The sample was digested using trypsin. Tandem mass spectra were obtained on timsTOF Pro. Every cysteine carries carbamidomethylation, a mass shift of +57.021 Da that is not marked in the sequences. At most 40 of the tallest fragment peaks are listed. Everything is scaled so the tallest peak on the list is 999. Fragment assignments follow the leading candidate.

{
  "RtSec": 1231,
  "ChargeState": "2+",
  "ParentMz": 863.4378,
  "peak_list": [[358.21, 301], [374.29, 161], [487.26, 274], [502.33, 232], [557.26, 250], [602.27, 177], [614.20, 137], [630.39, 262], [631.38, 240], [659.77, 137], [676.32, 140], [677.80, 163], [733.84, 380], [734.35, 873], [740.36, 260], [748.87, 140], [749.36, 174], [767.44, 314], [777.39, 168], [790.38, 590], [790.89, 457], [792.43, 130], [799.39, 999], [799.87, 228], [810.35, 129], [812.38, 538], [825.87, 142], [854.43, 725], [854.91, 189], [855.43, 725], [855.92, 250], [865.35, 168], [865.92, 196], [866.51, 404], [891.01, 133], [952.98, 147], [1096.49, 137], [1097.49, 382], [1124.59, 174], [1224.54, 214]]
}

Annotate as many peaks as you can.
y4 (502.33) | y5 +Q (630.39) | y6 +H (767.44) | y7 +V (866.51) | y9 +EE (1124.59) | y12²⁺ +QED (748.87) | y13²⁺ +T (799.39) | b3 +KTQ (358.21) | b4 +E (487.26) | b5 +D (602.27) | b9 (1096.49) | b10 +Q (1224.54) | b12²⁺ +EL (733.84) | b13²⁺ +L (790.38) | y11-NH3²⁺ (676.32) | y12-NH3²⁺ (740.36) | y13-NH3²⁺ (790.89) | precursor-H2O²⁺ (854.43) | precursor-NH3²⁺ (854.91)

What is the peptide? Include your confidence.
KTQEDEEVHQELLK [very strong, 99%]

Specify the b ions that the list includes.
b3, b4, b5, b9, b10, b12 and b13.